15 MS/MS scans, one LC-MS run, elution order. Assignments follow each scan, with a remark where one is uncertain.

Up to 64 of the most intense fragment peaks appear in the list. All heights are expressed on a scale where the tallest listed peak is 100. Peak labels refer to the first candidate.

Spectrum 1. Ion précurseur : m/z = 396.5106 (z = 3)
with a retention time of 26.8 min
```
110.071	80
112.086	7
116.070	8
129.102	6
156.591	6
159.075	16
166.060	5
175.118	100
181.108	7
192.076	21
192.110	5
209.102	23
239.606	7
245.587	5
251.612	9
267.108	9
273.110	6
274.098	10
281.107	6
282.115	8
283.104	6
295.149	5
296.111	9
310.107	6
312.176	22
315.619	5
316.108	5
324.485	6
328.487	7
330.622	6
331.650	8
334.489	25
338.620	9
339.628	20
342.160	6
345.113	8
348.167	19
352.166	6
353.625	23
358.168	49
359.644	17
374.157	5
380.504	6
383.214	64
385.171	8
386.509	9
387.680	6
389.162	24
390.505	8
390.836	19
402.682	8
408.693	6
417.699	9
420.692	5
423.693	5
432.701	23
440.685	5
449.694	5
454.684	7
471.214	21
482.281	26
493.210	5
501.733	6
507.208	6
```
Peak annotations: y1 +R 175.12; y2 +H 312.18; y2++ 156.59; y3 +A 383.21; y3++ 192.11; y4 +V 482.28; b4++ 245.59; b6++ +SE 353.63; b9++ +VAH 507.21; y2-NH3 295.15; b6-NH3++ 345.11; p-H2O+++ 390.51; p-NH3+++ 390.84; internal-AH-CO 181.11; internal-AH 209.10; immonium H 110.07; immonium R-NH3 112.09
Top candidate: DAHKSEVAHR with a calcium ion in place of two protons (+37.947 Da) (unlocalised), probability 0.90
Precursor neutral mass: 1186.510 Da

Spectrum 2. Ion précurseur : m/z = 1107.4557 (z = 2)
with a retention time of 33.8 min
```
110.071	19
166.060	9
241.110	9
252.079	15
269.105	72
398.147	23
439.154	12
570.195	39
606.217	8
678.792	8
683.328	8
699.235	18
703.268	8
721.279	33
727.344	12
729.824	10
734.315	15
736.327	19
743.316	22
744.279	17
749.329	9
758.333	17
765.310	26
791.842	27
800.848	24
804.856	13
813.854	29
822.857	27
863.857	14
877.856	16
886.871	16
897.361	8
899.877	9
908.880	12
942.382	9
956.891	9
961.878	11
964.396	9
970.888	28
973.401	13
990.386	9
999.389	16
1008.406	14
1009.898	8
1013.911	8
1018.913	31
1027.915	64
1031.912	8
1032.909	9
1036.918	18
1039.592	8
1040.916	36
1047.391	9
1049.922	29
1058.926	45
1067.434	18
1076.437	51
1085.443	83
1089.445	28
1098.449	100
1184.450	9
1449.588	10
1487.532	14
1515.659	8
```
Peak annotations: y8 765.31; y14++ 729.82; y15 +G 1515.66; y15++ 758.33; y16++ +E 822.86; y18++ +GD 908.88; y19++ +E 973.40; b2 +MH 269.11; b3 +E 398.15; b5 +GD 570.20; b6 +E 699.24; b10 1047.39; b11 +H 1184.45; b13 +HK 1449.59; b18++ 970.89; b19++ +G 999.39; b20++ +T 1049.92; y15-H2O++ 749.33; y16-H2O++ 813.85; y18-H2O++ 899.88; y19-H2O++ 964.40; y20-H2O++ 1032.91; b18-H2O++ 961.88; b19-H2O++ 990.39; b20-H2O++ 1040.92; a2 241.11; p-H2O++ 1098.45; internal-HEGD 439.15; immonium H 110.07
Top candidate: MHEGDEGPGHHHKPGLGEGTP plus a calcium ion in place of two protons (+37.947 Da), site not determined, probability 0.90
Precursor neutral mass: 2212.897 Da

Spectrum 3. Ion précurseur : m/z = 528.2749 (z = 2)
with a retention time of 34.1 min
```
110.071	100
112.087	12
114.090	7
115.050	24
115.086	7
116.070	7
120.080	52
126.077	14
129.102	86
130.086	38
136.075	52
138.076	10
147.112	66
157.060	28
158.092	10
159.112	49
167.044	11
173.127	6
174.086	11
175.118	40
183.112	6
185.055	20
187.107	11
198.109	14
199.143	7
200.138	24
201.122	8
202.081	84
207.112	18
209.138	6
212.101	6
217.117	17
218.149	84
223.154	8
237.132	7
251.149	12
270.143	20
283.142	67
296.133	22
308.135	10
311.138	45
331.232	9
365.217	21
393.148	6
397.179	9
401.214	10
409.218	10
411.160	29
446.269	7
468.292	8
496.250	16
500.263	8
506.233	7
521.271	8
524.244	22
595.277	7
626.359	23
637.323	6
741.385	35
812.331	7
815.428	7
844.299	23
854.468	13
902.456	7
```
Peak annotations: y1 +K 147.11; y2 +A 218.15; y3 +I 331.23; y4 +H 468.29; y6 +GT 626.36; y7 +D 741.39; y8 +I 854.47; b2 +SN 202.08; y1-H2O 129.10; y1-NH3 130.09; y2-H2O 200.14; y2-NH3 201.12; b2-NH3 185.06; a2 174.09; internal-GTH 296.13; internal-GTHI 409.22; internal-DGTH 411.16; immonium H 110.07
Top candidate: SNIDGTHIAK, probability 0.99
Precursor mass error: -5.2 ppm
Matched intensity: 47%
Precursor neutral mass: 1054.535 Da

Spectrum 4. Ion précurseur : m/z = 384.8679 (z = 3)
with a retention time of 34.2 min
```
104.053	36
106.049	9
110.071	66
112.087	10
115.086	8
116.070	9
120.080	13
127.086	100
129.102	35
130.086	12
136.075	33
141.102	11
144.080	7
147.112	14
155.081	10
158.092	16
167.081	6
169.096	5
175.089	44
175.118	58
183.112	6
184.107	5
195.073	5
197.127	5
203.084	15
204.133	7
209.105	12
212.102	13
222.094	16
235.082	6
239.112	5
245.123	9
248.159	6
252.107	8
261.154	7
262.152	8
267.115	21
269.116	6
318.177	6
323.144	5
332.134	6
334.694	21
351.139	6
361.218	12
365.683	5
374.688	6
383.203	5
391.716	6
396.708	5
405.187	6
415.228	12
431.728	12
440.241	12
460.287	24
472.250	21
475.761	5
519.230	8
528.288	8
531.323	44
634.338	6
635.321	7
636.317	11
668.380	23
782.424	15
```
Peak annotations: y1 +R 175.12; y2 +S 262.15; y3 +V 361.22; y4 +V 460.29; y5 +A 531.32; y6 +H 668.38; y6++ 334.69; y7 +N 782.42; y7++ 391.72; y8++ +P 440.24; y9++ +A 475.76; b2 +AM 203.08; y1-NH3 158.09; y2-NH3 245.12; y7-NH3++ 383.20; y8-NH3++ 431.73; a2 175.09; internal-AP-CO 141.10; internal-AP 169.10; internal-PN-CO 184.11; internal-HA 209.11; internal-PN 212.10; internal-NH 252.11; internal-NHA 323.14; immonium M 104.05; immonium H 110.07; immonium R-NH3 112.09
Top candidate: AMAPNHAVVSR, probability 0.99
Precursor mass error: -4.4 ppm
Matched intensity: 52%
Precursor neutral mass: 1151.582 Da

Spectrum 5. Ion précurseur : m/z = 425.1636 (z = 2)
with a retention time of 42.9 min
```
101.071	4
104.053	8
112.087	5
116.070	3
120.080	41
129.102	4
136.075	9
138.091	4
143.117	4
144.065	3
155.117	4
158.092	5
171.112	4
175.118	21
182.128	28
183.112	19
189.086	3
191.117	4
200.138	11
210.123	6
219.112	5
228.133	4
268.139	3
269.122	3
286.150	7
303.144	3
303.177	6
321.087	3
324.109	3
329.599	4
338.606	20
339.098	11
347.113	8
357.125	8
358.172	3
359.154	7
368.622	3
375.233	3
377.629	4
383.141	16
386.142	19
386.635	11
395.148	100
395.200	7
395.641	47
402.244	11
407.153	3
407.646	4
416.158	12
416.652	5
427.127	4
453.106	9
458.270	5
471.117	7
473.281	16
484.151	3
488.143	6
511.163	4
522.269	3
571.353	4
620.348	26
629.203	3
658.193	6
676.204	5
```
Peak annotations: y1 +R 175.12; y3 +GY 395.20; y6++ +GMD[Cation:Ca] 368.62; b2 +LG 171.11; y1-NH3 158.09; a2 143.12; p-H2O++ 416.16; p-NH3++ 416.65; immonium M 104.05; immonium R-NH3 112.09; immonium Y 136.08
Top candidate: LGMDGYR + a calcium ion in place of two protons (+37.947 Da) (site open), probability 0.30
Precursor neutral mass: 848.313 Da

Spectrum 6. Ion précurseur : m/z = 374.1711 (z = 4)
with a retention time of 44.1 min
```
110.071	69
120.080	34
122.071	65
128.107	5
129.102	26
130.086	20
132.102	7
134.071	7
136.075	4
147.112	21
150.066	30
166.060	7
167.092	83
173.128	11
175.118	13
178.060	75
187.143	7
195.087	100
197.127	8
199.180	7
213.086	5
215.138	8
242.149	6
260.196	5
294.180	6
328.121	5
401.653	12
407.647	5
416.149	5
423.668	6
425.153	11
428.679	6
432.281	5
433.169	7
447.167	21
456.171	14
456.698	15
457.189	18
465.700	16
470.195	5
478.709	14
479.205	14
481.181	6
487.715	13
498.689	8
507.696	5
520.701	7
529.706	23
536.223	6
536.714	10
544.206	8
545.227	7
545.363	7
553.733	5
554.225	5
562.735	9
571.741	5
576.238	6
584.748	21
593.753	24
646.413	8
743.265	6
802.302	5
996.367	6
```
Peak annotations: y1 +K 147.11; y2 +F 294.18; y8++ 487.72; y9++ +D 545.23; y10++ +P 593.75; y1-H2O 129.10; y1-NH3 130.09; y6-NH3 743.27; y7-NH3++ 428.68; y8-H2O++ 478.71; y8-NH3++ 479.21; y9-H2O++ 536.22; y9-NH3++ 536.71; y10-H2O++ 584.75; immonium H 110.07; immonium F 120.08
Top candidate: LGHPDTLNQGEFK with a calcium ion in place of two protons (+37.947 Da); the site is not settled, probability 0.40
Precursor neutral mass: 1492.655 Da

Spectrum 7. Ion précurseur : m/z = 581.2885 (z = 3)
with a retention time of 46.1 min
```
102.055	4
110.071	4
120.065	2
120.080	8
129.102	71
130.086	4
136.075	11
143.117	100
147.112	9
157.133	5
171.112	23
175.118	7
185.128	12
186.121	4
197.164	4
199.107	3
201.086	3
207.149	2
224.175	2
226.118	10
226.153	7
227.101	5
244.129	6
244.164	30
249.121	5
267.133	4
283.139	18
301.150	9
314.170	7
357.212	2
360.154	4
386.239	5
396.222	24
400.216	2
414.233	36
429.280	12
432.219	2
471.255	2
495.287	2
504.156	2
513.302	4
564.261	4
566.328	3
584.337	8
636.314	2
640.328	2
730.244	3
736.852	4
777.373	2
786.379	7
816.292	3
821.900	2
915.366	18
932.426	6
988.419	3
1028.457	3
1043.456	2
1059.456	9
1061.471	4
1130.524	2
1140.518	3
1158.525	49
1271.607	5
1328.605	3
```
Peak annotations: y1 +K 147.11; y8 1059.46; y9 +V 1158.53; y10 +L 1271.61; y10++ 636.31; b3 +EVK 357.21; b4 +N 471.26; b5 +L 584.34; y1-H2O 129.10; y1-NH3 130.09; y3-H2O++ 186.12; y9-H2O 1140.52; b5-H2O 566.33; a1 102.06
Top candidate: EVKNLVEKTNC[Carbamidomethyl]ELK with a potassium ion in place of a proton (+37.956 Da); the site is not settled, probability 0.40
Precursor neutral mass: 1740.844 Da

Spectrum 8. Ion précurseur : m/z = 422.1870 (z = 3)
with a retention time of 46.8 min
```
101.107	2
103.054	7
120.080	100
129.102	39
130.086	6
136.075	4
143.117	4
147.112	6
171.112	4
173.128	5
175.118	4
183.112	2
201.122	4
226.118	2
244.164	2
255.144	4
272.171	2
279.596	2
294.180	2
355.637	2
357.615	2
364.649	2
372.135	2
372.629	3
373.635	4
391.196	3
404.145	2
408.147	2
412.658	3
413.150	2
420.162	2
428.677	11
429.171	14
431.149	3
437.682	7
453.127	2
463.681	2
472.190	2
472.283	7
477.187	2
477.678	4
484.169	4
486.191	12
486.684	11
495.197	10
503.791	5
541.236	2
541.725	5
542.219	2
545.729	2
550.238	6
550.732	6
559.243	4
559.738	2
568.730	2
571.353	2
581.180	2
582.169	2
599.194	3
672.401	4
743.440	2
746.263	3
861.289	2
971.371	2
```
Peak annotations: no ion series assigned
Top candidate: unknown
Precursor neutral mass: 1263.539 Da

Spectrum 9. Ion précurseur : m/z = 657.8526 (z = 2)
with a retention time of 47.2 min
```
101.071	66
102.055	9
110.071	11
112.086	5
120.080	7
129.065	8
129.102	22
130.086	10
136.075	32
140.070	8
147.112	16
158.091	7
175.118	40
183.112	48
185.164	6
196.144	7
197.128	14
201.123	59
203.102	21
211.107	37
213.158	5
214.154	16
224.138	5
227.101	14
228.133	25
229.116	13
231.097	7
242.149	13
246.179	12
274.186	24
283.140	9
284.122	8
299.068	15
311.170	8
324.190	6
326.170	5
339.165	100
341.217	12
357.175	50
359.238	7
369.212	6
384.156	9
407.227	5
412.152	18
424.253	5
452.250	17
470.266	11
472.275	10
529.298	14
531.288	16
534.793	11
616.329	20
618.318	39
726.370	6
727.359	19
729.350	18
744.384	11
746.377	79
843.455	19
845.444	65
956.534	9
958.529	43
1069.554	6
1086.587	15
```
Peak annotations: y1 +R 175.12; y2 +V 274.19; y5 +GAE 531.29; y6 +S 618.32; y7 +Q 746.38; y8 +V 845.44; y9 +L 958.53; y10 +Q 1086.59; b2 +Q[Deamidated]V 229.12; b3 +Q 357.18; y1-NH3 158.09; y7-NH3 729.35; y10-NH3 1069.55; y10-H2O++ 534.79; b2-H2O 211.11; b3-H2O 339.17; b4-H2O 452.25; a1 102.06; a2 201.12; internal-GA 129.07; internal-LV-CO 185.16; internal-LV 213.16; internal-QL-CO 214.15; internal-VQ 228.13; internal-QL 242.15; internal-VQL 341.22; immonium Q 101.07; immonium R-NH3 112.09
Top candidate: Q[Deamidated]VQLVQSGAEVR, probability 0.98
Precursor mass error: -2.5 ppm
Matched intensity: 64%
Precursor neutral mass: 1313.691 Da

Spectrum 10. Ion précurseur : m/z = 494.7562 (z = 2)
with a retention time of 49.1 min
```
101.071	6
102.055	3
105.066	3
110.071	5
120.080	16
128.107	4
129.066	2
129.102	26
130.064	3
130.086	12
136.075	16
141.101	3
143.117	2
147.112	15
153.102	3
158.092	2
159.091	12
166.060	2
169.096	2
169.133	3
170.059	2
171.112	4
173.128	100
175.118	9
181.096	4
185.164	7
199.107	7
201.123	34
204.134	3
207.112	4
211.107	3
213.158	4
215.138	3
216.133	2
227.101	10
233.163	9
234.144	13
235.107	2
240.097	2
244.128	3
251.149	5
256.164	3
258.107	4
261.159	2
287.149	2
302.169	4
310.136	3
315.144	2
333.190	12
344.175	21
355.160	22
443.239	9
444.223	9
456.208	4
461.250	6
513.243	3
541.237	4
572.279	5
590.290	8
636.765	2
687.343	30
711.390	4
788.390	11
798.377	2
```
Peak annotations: y1 +K 147.11; y2 +W 333.19; y3 +Q 461.25; y4 +E 590.29; y5 +P 687.34; y5++ 344.18; y6 +T 788.39; b2 +SL 201.12; b3 +T 302.17; y1-H2O 129.10; y1-NH3 130.09; y3-H2O 443.24; y3-NH3 444.22; y4-H2O 572.28; a2 173.13; internal-TP-CO 171.11; internal-TP-H2O 181.10; internal-TP 199.11; internal-LT 215.14; internal-PE 227.10; internal-EQ-H2O 240.10; internal-EQ 258.11; internal-QW-CO 287.15; internal-QW 315.14; internal-PEQ 355.16; internal-TPEQ 456.21; internal-PEQW 541.24; immonium Q 101.07; immonium E 102.06; immonium W 159.09
Top candidate: SLTPEQWK, probability 0.99
Precursor mass error: -4.7 ppm
Matched intensity: 72%
Precursor neutral mass: 987.498 Da

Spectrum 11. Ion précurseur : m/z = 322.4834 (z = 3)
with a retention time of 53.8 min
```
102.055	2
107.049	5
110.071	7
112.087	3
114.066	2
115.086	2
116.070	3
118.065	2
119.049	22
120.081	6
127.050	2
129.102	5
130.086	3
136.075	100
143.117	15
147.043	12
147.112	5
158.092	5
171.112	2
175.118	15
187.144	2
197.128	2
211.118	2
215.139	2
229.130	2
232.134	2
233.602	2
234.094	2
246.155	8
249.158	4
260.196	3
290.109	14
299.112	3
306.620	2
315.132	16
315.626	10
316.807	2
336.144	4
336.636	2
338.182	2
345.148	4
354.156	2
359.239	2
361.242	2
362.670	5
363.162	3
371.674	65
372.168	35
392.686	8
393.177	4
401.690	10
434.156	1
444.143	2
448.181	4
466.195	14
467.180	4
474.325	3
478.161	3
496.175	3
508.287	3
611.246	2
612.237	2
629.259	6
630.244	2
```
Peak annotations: y1 +R 175.12; y2 +A 246.16; y3 +I 359.24; y5++ +YE[Cation:Ca] 345.15; y6++ +L 401.69; y1-NH3 158.09; y2-NH3 229.13; y5-H2O++ 336.14; y5-NH3++ 336.64; y6-H2O++ 392.69; y6-NH3++ 393.18; a2 249.16; p-NH3+++ 316.81; internal-LYE[Cation:Ca] 444.14; immonium R-NH3 112.09; immonium Y 136.08
Top candidate: YLYEIAR with a calcium ion in place of two protons (+37.947 Da); the site is not settled, probability 0.90
Precursor neutral mass: 964.428 Da

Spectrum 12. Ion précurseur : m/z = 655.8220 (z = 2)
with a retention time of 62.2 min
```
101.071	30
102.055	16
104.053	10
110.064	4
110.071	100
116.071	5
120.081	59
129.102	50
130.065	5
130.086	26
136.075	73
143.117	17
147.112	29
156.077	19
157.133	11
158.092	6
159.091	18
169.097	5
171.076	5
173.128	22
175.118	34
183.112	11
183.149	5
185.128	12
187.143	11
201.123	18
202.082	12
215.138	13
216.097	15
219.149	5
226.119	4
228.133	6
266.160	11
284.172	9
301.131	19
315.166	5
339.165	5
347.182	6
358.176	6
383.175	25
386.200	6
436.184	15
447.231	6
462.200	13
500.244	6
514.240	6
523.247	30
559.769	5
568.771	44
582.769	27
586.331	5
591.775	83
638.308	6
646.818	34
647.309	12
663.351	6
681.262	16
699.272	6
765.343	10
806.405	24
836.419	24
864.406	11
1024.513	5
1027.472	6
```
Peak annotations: y1 +K 147.11; y2 +H 284.17; y3 +Y 447.23; y5 +D[Cation:Ca]V 699.27; b2 +AL 185.13; b4 +NS 386.20; b7 +IID[Cation:Ca] 765.34; b8 +V 864.41; b9 +Y 1027.47; b10++ +H 582.77; y1-H2O 129.10; y1-NH3 130.09; y2-H2O 266.16; y5-H2O 681.26; a2 157.13; a8 836.42; p-H2O++ 646.82; p-NH3++ 647.31; internal-LNS 315.17; immonium H 110.07; immonium Y 136.08
Top candidate: ALNSIIDVYHK, carrying a calcium ion in place of two protons (+37.947 Da) at an undetermined site, probability 0.90
Precursor neutral mass: 1309.629 Da

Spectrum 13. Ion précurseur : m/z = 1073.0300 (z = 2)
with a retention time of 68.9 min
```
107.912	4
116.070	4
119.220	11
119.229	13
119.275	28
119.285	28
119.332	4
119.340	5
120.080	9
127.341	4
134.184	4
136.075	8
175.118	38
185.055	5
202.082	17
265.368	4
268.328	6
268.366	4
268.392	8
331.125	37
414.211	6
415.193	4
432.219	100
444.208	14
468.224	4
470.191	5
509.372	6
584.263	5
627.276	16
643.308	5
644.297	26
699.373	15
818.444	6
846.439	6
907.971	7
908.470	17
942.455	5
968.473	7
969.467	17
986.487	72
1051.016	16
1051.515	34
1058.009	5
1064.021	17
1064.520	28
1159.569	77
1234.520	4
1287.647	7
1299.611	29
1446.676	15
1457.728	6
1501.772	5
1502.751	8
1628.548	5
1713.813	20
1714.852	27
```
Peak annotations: y1 +R 175.12; y3 +QE 432.22; y5 +PD 644.30; y8 +QLT 986.49; y11 +PTD 1299.61; y12 +F 1446.68; y15++ +IVR 907.97; b2 +SN 202.08; b3 +E 331.13; b4 +I 444.21; b6 +VR 699.37; b7 +F 846.44; b10 +PTD 1159.57; b11 +Q 1287.65; b13 +LT 1501.77; b15 +PD 1713.81; y3-H2O 414.21; y3-NH3 415.19; y5-NH3 627.28; y8-H2O 968.47; y8-NH3 969.47; b2-NH3 185.06; a7 818.44; p-H2O++ 1064.02; p-NH3++ 1064.52; immonium F 120.08
Top candidate: SNEIVRFPTDQLTPDQER, probability 0.99
Precursor mass error: -2.0 ppm
Matched intensity: 68%
Precursor neutral mass: 2144.045 Da

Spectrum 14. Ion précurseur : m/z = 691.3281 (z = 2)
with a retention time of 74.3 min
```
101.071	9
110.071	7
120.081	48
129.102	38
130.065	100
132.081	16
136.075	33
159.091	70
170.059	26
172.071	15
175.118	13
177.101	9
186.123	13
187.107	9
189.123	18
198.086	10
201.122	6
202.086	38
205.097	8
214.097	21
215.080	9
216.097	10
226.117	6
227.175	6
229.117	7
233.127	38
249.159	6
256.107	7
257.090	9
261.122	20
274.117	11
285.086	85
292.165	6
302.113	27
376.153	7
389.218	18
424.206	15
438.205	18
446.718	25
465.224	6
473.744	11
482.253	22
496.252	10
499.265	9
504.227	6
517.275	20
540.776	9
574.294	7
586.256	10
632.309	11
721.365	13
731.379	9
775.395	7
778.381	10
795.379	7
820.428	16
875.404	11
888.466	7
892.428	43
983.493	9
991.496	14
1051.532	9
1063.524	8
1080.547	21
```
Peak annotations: y2 +VA 189.12; y8 820.43; y9 +Y 983.49; y10 +P 1080.55; y10++ 540.78; b2 +WD 302.11; b7 875.40; b7++ 438.21; y10-NH3 1063.52; a2 274.12; internal-PYK 389.22; internal-PYKQ 517.28; internal-PYKQG 574.29; internal-PYKQGF 721.37; immonium Q 101.07; immonium F 120.08; immonium Y 136.08; immonium W 159.09
Top candidate: WDPYKQGFGNVA, probability 0.80
Precursor neutral mass: 1380.642 Da

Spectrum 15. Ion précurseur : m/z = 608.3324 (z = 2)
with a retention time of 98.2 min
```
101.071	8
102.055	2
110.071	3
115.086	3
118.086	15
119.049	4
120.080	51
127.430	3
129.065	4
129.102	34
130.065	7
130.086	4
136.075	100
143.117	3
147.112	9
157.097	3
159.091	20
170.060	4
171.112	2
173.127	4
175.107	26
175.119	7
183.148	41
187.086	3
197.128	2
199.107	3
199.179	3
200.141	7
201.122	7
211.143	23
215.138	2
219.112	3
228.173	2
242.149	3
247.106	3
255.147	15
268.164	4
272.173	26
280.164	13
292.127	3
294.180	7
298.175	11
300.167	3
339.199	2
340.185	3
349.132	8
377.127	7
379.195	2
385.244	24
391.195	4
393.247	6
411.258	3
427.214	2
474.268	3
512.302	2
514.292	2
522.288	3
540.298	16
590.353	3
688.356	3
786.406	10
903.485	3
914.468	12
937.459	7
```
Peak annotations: y1 +V 118.09; y2 +G 175.11; y4 +PI 385.24; y5 +E 514.29; b2 +GA 129.07; b3 +Y 292.13; y2-H2O 157.10; a2 101.07; internal-PIG 268.16; internal-PLS-H2O 280.16; internal-PLS 298.18; internal-IEP 340.19; internal-PLSI 411.26; internal-SIEP 427.21; internal-PLSIE 540.30; immonium E 102.06; immonium Y 136.08
Top candidate: GAYPLSIEPIGV, probability 0.65
Precursor neutral mass: 1214.650 Da

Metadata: The study's record names Mycobacterium tuberculosis and Homo sapiens. Proteomic survey of sputum and blood plasma from people with active tuberculosis, latent tuberculosis and healthy individuals, aiming to find biomarkers that distinguish infection outcomes. Sample details: extract: FASP tryptic digest. Digestion protease: trypsin. Fragmentation: HCD; instrument: Q Exactive.